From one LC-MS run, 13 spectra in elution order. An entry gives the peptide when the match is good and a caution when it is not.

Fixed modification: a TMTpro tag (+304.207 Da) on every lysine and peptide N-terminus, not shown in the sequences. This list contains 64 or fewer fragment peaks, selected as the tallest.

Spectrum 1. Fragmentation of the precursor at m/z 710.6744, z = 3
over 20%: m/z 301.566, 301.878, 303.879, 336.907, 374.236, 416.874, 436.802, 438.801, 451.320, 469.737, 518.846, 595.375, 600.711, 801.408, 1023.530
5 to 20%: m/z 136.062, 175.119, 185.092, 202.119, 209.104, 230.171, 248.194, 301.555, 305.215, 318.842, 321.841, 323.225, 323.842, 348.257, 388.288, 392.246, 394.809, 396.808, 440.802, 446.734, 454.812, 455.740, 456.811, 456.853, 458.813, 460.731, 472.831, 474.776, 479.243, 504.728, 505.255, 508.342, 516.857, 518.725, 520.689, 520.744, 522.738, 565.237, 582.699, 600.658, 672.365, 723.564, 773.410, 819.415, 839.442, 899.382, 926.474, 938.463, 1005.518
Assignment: S[Phospho]PSGGEHAPSEDSGK
Confidence: likely, 65%
Lower-ranked matches: SPS[Phospho]GGEHAPSEDSGK, long shot, 30%
Taxon: Mus musculus; Observed mass: 2129.001 Da
Peak labels for the first candidate: cleaved tag = 305.215, y1 = 451.320, b7-H3PO4 2+ = 469.737, b8-H3PO4 2+ = 505.255, y2 = 508.342, b7 2+ = 518.725, PSGGEH internal = 565.237, y3 = 595.375, b5-H3PO4 = 672.365, b6-H3PO4 = 801.408, y5 = 839.442, b6 = 899.382, y6 = 926.474, b7-H3PO4 = 938.463, y7-H2O = 1005.518, y7 = 1023.530

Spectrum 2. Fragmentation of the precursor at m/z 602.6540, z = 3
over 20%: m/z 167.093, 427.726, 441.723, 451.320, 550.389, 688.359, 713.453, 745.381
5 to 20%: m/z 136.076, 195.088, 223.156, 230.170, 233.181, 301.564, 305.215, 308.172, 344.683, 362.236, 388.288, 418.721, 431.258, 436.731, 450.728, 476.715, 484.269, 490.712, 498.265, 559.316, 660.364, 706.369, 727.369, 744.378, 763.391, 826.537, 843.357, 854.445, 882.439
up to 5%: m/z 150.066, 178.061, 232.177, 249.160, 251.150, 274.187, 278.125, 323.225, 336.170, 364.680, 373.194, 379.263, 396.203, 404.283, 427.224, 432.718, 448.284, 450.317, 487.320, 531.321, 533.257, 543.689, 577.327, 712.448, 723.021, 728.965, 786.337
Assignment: GS[Phospho]QEGHIYVK
Confidence: near certain, 99%
Lower-ranked matches: none close
Mass error: +1.8 ppm; Explained intensity: 62%; Taxon: Mus musculus; Observed mass: 1804.940 Da
Peak labels: immonium Y = 136.076, GH-CO internal = 167.093, GH internal = 195.088, HI-CO internal = 223.156, HI internal = 251.150, cleaved tag = 305.215, GHI internal = 308.172, b1 = 362.236, b2-H3PO4 = 431.258, b6-H3PO4 2+ = 441.723, y1 = 451.320, b6 2+ = 490.712, b7-H3PO4 2+ = 498.265, y2 = 550.389, b3-H3PO4 = 559.316, b4-H3PO4 = 688.359, y3 = 713.453, b5-H3PO4 = 745.381, b4 = 786.337, y4 = 826.537, b5 = 843.357, b6-H3PO4 = 882.439

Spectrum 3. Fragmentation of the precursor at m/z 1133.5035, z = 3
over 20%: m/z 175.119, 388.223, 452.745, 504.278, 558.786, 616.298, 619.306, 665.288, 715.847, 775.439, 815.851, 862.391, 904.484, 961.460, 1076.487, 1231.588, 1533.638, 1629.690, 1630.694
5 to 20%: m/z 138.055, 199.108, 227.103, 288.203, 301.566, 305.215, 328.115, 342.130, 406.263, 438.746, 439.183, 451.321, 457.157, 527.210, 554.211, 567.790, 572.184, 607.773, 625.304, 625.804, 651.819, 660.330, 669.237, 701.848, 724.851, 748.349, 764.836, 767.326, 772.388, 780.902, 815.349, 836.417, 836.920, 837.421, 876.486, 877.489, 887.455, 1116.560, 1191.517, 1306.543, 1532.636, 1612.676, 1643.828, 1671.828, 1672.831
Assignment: TSRGS[Phospho]EPDDAQLQPPEDDDVNEDTVER
Confidence: likely, 80%
Lower-ranked matches: TS[Phospho]RGSEPDDAQLQPPEDDDVNEDTVER, long shot, 20%
Taxon: Mus musculus; Observed mass: 3397.489 Da
Peak labels for the first candidate: y1 = 175.119, EP-CO internal = 199.108, EP internal = 227.103, cleaved tag = 305.215, PDD internal = 328.115, EPD internal = 342.130, b5-H3PO4 2+ = 388.223, b1 = 406.263, PPED internal = 439.183, b6-H3PO4 2+ = 452.745, EPDD internal = 457.157, y4 = 504.278, PDDAQ internal = 527.210, PPEDD internal = 554.211, b8-H3PO4 2+ = 558.786, PEDDD internal = 572.184, b8 2+ = 607.773, b9-H3PO4 2+ = 616.298, y5 = 619.306, b10-H3PO4 2+ = 651.819, b9 2+ = 665.288, PPEDDD internal = 669.237, b11-H3PO4 2+ = 715.847, y6 = 748.349, b11 2+ = 764.836, b12-H3PO4 2+ = 772.388, b5-H3PO4 = 775.439, y14 2+ = 815.349, y14 2+ isotope = 815.851, b13-H3PO4 2+ = 836.417, b13-H3PO4 2+ isotope = 836.920, b13-H3PO4 2+ 2nd isotope = 837.421, y7 = 862.391, b6-H3PO4 = 904.484, y8 = 961.460, y9 = 1076.487, b8-H3PO4 = 1116.560, y10 = 1191.517, b9-H3PO4 = 1231.588, y11 = 1306.543, y13 = 1532.636, y13 isotope = 1533.638, y14 = 1629.690, y14 isotope = 1630.694, b13-H3PO4 = 1671.828, b13-H3PO4 isotope = 1672.831

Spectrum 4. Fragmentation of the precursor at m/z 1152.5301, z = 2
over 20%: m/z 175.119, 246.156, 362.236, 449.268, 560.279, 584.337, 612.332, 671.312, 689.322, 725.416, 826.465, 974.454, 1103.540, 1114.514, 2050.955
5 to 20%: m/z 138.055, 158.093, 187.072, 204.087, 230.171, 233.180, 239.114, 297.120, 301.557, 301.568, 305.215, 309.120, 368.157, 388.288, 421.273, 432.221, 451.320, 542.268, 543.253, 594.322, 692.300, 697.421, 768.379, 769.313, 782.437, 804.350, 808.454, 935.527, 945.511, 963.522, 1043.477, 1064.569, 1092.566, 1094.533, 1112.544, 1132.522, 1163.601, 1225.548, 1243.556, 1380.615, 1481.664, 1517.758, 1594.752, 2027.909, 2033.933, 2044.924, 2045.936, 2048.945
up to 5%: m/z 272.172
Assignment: GSYLTHEAS[Phospho]GLDEQGEAR
Confidence: near certain, 99%
Lower-ranked matches: none close
Mass error: +2.8 ppm; Explained intensity: 80%; Taxon: Mus musculus; Observed mass: 2303.046 Da
Peak labels: y1-NH3 = 158.093, y1 = 175.119, GE internal = 187.072, TH internal = 239.114, y2 = 246.156, cleaved tag = 305.215, b1 = 362.236, THE internal = 368.157, a2 = 421.273, y4 = 432.221, b2 = 449.268, y5-H2O = 542.268, y5-NH3 = 543.253, y5 = 560.279, a3 = 584.337, b3-H2O = 594.322, b3 = 612.332, y6-H2O = 671.312, y6 = 689.322, a4 = 697.421, b4 = 725.416, y7 = 804.350, b5-H2O = 808.454, b5 = 826.465, a6 = 935.527, b6-H2O = 945.511, b6 = 963.522, y9 = 974.454, y10-H3PO4 = 1043.477, a7 = 1064.569, b7 = 1092.566, precursor-H3PO4 2+ = 1103.540, y11-H3PO4 = 1114.514, b8 = 1163.601, y12-H3PO4 = 1243.556, y13-H3PO4 = 1380.615, y14-H3PO4 = 1481.664, b12-H3PO4 = 1517.758, y15-H3PO4 = 1594.752

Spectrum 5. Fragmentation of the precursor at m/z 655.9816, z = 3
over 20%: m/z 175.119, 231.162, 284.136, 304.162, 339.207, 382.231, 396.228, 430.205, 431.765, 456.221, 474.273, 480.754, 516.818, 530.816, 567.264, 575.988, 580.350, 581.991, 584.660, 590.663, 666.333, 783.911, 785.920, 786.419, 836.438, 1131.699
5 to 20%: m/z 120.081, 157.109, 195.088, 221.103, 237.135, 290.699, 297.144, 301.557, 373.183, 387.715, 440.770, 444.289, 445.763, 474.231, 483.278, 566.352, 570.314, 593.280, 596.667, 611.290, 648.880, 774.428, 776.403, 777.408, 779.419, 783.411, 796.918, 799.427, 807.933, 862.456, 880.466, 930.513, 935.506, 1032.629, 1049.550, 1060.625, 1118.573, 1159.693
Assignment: RFS[Phospho]NVGLVHTS[Phospho]ER
Confidence: very likely, 95%
Lower-ranked matches: none close
Mass error: +1.7 ppm; Explained intensity: 33%; Taxon: Mus musculus; Observed mass: 1964.923 Da
Peak labels: immonium F = 120.081, y1-H2O = 157.109, y1 = 175.119, b1 2+ = 231.162, y2 = 304.162, b3-H3PO4 2+ = 339.207, y3-H3PO4 = 373.183, b4-H3PO4 2+ = 396.228, b5-H3PO4 2+ = 445.763, y4-H3PO4 = 474.231, b6-H3PO4 2+ = 474.273, b7-H3PO4 2+ = 530.816, b8-H3PO4 2+ = 580.350, y5-H3PO4 = 611.290, b9-H3PO4 2+ = 648.880, y8-H3PO4 = 880.466, b7-H3PO4 = 1060.625, b8-H3PO4 = 1159.693

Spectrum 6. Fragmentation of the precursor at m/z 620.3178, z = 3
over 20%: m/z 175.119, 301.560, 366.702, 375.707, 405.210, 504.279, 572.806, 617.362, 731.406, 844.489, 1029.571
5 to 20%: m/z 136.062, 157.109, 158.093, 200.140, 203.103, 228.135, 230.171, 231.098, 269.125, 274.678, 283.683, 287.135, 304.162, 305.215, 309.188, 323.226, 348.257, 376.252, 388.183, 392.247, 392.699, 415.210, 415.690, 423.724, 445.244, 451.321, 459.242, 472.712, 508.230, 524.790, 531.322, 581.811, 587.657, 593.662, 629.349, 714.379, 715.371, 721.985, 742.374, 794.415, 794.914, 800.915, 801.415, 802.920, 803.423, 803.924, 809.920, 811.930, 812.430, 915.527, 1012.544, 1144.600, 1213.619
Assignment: SRS[Phospho]DNALNLVTER
Confidence: near certain, 99%
Lower-ranked matches: none close
Mass error: +2.4 ppm; Explained intensity: 66%; Taxon: Mus musculus; Observed mass: 1857.932 Da
Peak labels: y1-H2O = 157.109, y1-NH3 = 158.093, y1 = 175.119, LN-CO internal = 200.140, TE-CO internal = 203.103, LN internal = 228.135, TE internal = 231.098, b2 2+ = 274.678, y2-NH3 = 287.135, y2 = 304.162, cleaved tag = 305.215, y5 2+ = 309.188, b4-H3PO4 2+ = 366.702, y3-NH3 = 388.183, b1 = 392.247, y3 = 405.210, b4 2+ = 415.690, b5-H3PO4 2+ = 423.724, b6-H3PO4 2+ = 459.242, b5 2+ = 472.712, y4 = 504.279, b6 2+ = 508.230, b2-NH3 = 531.322, y10 2+ = 572.806, precursor-H3PO4 3+ = 587.657, y5 = 617.362, b9-H3PO4 2+ = 629.349, y6-NH3 = 714.379, y6 = 731.406, y7 = 844.489, y8 = 915.527, y9-NH3 = 1012.544, y9 = 1029.571, y10 = 1144.600, y11-H3PO4 = 1213.619

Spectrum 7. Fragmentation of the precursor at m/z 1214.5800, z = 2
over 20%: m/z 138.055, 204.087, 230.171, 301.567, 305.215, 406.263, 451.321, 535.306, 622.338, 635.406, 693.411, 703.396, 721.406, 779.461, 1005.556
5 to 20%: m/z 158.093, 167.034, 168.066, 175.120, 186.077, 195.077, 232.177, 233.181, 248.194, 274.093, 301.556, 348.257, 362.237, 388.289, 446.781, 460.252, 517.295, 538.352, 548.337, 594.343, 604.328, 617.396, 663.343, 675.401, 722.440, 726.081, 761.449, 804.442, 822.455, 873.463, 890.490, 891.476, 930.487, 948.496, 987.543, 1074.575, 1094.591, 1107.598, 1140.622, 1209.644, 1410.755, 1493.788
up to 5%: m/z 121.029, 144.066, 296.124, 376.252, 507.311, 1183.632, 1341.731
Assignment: TESVTS[Phospho]GPLS[Phospho]PEGSPSK
Confidence: near certain, 99%
Lower-ranked matches: none close
Mass error: -0.6 ppm; Explained intensity: 59%; Taxon: Mus musculus; Observed mass: 2427.145 Da
Peak labels: cleaved tag = 305.215, b1 = 406.263, y1 = 451.321, a2 = 507.311, b2-H2O = 517.295, b2 = 535.306, y2 = 538.352, a3 = 594.343, b3-H2O = 604.328, y3-H2O = 617.396, b3 = 622.338, y3 = 635.406, a4 = 693.411, b4-H2O = 703.396, b4 = 721.406, y4 = 722.440, y5-H2O = 761.449, y5 = 779.461, b5-H2O = 804.442, b5 = 822.455, y6-H2O = 890.490, b6-H3PO4 = 891.476, b7-H3PO4 = 948.496, y7-H2O = 987.543, y7 = 1005.556, y8-H3PO4 = 1074.575, y11-H3PO4 = 1341.731

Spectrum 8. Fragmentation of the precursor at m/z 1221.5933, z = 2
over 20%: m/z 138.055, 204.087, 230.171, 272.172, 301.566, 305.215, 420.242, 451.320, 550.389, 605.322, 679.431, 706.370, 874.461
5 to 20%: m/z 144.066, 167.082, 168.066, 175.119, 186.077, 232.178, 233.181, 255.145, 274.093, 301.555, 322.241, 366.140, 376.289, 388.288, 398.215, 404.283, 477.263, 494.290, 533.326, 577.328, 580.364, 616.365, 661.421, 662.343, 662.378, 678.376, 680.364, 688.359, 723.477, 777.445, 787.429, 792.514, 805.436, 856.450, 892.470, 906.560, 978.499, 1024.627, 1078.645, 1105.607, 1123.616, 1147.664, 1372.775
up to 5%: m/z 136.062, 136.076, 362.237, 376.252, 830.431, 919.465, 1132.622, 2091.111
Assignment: DGQTVS[Phospho]PQS[Phospho]ATNLEVK
Confidence: very likely, 95%
Lower-ranked matches: none close
Mass error: -0.7 ppm; Explained intensity: 52%; Taxon: Mus musculus; Observed mass: 2441.172 Da
Peak labels: cleaved tag = 305.215, b1 = 420.242, y1 = 451.320, b2 = 477.263, y2 = 550.389, a3 = 577.328, b3 = 605.322, y3-H2O = 661.421, a4 = 678.376, y3 = 679.431, b4-H2O = 688.359, b4 = 706.370, a5 = 777.445, b5-H2O = 787.429, y4 = 792.514, b5 = 805.436, b6-H3PO4 = 874.461, y5 = 906.560, y7 = 1078.645, y8-H3PO4 = 1147.664, y10-H3PO4 = 1372.775

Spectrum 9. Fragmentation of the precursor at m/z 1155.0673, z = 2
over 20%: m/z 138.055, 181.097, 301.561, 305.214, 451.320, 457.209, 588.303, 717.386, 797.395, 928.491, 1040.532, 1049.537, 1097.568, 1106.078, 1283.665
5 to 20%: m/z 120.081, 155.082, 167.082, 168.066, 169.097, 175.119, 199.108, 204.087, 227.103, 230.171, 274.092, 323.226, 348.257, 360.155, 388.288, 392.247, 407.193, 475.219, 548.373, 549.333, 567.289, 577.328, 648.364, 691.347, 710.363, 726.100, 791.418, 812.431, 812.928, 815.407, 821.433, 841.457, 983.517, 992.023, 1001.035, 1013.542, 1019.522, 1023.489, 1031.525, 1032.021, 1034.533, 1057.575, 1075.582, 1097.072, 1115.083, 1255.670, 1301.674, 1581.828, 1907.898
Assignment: SGQASPSRPES[Phospho]PRPPFDL
Confidence: toss-up, 55%
Lower-ranked matches: SGQAS[Phospho]PSRPESPRPPFDL, long shot, 35%; SGQASPS[Phospho]RPESPRPPFDL, long shot, 5%
Observed mass: 2308.120 Da
Peak labels for the first candidate: immonium F = 120.081, cleaved tag = 305.214, PFD internal = 360.155, b1 = 392.247, PPFD internal = 457.209, a3 = 549.333, PSRPE internal = 567.289, b3 = 577.328, y5 = 588.303, b4 = 648.364, PRPPFD internal = 710.363, b5-H2O = 717.386, b13-H3PO4 2+ = 812.431, b13-H3PO4 2+ isotope = 812.928, y7 = 841.457, b16-NH3 2+ = 1023.489, b17-H3PO4 2+ = 1040.532, b8-H2O = 1057.575, b8 = 1075.582, precursor-H3PO4 2+ = 1106.078, b10-H2O = 1283.665, b10 = 1301.674

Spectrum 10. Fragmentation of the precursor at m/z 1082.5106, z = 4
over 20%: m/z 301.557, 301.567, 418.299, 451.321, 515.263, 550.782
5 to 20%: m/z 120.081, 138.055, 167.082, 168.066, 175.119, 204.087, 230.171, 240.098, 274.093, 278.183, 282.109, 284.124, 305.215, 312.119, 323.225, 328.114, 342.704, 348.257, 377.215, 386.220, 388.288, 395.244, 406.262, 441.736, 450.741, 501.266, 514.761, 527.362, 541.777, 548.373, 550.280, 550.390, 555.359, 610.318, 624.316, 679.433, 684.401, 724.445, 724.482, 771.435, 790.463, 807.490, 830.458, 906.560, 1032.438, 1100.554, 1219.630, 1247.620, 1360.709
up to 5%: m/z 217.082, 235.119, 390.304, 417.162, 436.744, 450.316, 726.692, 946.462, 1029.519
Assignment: LHESEEAFIPDDSSQYRT[Phospho]PS[Phospho]PGEQQQVQEVK
Confidence: long shot, 30%
Lower-ranked matches: LHESEEAFIPDDS[Phospho]SQYRTPS[Phospho]PGEQQQVQEVK, long shot, 15%; LHESEEAFIPDDSS[Phospho]QYRTPS[Phospho]PGEQQQVQEVK, long shot, 10%; LHESEEAFIPDDS[Phospho]SQYRT[Phospho]PSPGEQQQVQEVK, long shot, 10%
Observed mass: 4326.013 Da
Peak labels for the first candidate: immonium F = 120.081, ES internal = 217.082, b2 2+ = 278.183, PGE internal = 284.124, cleaved tag = 305.215, PDD internal = 328.114, b3 2+ = 342.704, b4-H2O 2+ = 377.215, b4 2+ = 386.220, a1 = 390.304, y4-H2O 2+ = 395.244, SEEA internal = 417.162, b1 = 418.299, b5-H2O 2+ = 441.736, b5 2+ = 450.741, y1 = 451.321, b6 2+ = 515.263, a2 = 527.362, b7-H2O 2+ = 541.777, y2 = 550.390, b7 2+ = 550.782, b2 = 555.359, b8 2+ = 624.316, y3 = 679.433, b3 = 684.401, b4 = 771.435, y4-NH3 = 790.463, y4 = 807.490, y5 = 906.560, b6 = 1029.519, b7 = 1100.554, a8 = 1219.630, b8 = 1247.620, b9 = 1360.709

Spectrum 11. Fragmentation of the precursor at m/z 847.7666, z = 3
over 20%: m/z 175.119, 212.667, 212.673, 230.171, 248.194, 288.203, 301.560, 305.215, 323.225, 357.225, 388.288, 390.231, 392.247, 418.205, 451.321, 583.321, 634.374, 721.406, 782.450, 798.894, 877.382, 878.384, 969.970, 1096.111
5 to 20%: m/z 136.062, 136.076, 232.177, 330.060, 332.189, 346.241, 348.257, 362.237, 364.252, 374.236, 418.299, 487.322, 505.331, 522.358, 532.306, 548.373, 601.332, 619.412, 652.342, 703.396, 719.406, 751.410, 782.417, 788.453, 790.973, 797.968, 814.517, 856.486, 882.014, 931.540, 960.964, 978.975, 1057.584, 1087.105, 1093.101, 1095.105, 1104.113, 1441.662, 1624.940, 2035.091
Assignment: SLESPLSSGKVS[Phospho]PES[Phospho]IR
Confidence: very likely, 95%
Lower-ranked matches: none close
Mass error: -0.2 ppm; Explained intensity: 31%; Taxon: Mus musculus; Observed mass: 2540.278 Da
Peak labels: y1 = 175.119, y2 = 288.203, cleaved tag = 305.215, y3-H3PO4 = 357.225, a1 = 364.252, b1 = 392.247, b2-H2O = 487.322, b2 = 505.331, y5-H3PO4 = 583.321, b3 = 634.374, b4-H2O = 703.396, b4 = 721.406, b10 2+ = 797.968, b12-H3PO4 2+ = 882.014, b6 = 931.540

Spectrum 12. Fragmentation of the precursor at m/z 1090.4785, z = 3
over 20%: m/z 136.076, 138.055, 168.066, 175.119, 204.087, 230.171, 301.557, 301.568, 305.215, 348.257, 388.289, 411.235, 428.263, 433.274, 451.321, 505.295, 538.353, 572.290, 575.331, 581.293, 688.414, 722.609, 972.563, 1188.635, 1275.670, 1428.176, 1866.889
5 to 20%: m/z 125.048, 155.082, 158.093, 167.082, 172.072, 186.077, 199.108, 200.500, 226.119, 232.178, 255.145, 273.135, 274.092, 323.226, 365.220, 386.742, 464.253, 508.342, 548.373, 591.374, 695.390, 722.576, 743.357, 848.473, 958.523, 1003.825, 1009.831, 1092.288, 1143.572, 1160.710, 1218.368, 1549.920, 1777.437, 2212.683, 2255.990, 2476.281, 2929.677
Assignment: QAS[Phospho]RESTDGS[Phospho]M[Oxidation]NSYSSEGNLIFPGVR
Confidence: long shot, 25%
Lower-ranked matches: QAS[Phospho]RESTDGSM[Oxidation]NS[Phospho]YSSEGNLIFPGVR, long shot, 25%; QAS[Phospho]RESTDGSM[Oxidation]NSY[Phospho]SSEGNLIFPGVR, long shot, 20%
Observed mass: 3268.414 Da
Peak labels for the first candidate: immonium Y = 136.076, y1-NH3 = 158.093, y1 = 175.119, cleaved tag = 305.215, b4-H3PO4 2+ = 365.220, y4-NH3 = 411.235, y4 = 428.263, b1 = 433.274, y5 = 575.331, b8-H3PO4 2+ = 581.293, y6 = 688.414, y9 = 972.563, y11 = 1188.635, y12 = 1275.670

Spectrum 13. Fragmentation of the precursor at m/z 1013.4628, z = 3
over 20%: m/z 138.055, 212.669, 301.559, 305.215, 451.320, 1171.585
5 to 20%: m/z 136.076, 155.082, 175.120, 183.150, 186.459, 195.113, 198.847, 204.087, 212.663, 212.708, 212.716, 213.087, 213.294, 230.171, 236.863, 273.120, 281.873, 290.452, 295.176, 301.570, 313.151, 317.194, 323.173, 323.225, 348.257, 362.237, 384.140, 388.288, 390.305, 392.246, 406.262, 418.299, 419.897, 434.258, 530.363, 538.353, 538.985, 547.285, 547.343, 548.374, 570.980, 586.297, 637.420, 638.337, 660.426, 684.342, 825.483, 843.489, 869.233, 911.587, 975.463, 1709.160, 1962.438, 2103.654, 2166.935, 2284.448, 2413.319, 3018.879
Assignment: ELLNS[Phospho]LGGESSGGTT[Phospho]PVGSFHTEAAR
Confidence: long shot, 30%
Lower-ranked matches: ELLNS[Phospho]LGGES[Phospho]SGGTTPVGSFHTEAAR, long shot, 15%; ELLNS[Phospho]LGGESS[Phospho]GGTTPVGSFHTEAAR, long shot, 15%; ELLNS[Phospho]LGGESSGGT[Phospho]TPVGSFHTEAAR, long shot, 5%
Observed mass: 3037.367 Da
Peak labels for the first candidate: y1 = 175.120, cleaved tag = 305.215, y3 = 317.194, a1 = 406.262, b1 = 434.258, y5 = 547.285, b2 = 547.343, y11 2+ = 586.297, b3 = 660.426, y6 = 684.342, b5-H3PO4 = 843.489, y9 = 975.463, y11 = 1171.585, y22-H3PO4 = 2166.935

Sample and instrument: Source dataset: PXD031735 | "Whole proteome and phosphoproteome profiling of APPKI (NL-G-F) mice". The sample under study is from Mus musculus. Recorded for this sample: material: brain. The digest was prepared with trypsin. Fragmentation by HCD; spectra measured on Q Exactive HF.